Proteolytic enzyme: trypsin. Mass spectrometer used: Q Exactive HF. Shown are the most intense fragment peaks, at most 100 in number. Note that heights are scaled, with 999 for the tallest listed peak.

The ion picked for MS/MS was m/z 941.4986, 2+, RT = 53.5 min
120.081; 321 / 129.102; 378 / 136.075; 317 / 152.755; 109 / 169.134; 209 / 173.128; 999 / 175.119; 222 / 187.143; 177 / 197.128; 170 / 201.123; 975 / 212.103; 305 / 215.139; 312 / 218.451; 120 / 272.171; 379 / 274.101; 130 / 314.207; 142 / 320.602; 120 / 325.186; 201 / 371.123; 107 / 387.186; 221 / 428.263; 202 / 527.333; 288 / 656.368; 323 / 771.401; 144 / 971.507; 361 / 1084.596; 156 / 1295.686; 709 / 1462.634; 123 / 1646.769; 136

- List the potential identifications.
  1. TVITGDPNLSLDEVGVPR (99%)

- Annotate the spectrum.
    175.119 y1
  272.171 y2
  428.263 y4
  527.333 y5
  656.368 y6
  771.401 y7
  971.507 y9
  1084.596 y10
  1295.686 y12
  201.123 b2
  314.207 b3
  173.128 a2
  169.134 VP-CO internal
  187.143 IT-CO internal
  197.128 VP internal
  212.103 PN internal
  215.139 IT internal
  274.101 TGD internal
  325.186 PNL internal
  387.186 ITGD internal

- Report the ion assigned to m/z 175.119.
  It is y1 at m/z 175.119: the last residue (R), charge 1+.

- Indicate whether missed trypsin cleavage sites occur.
  Zero missed sites.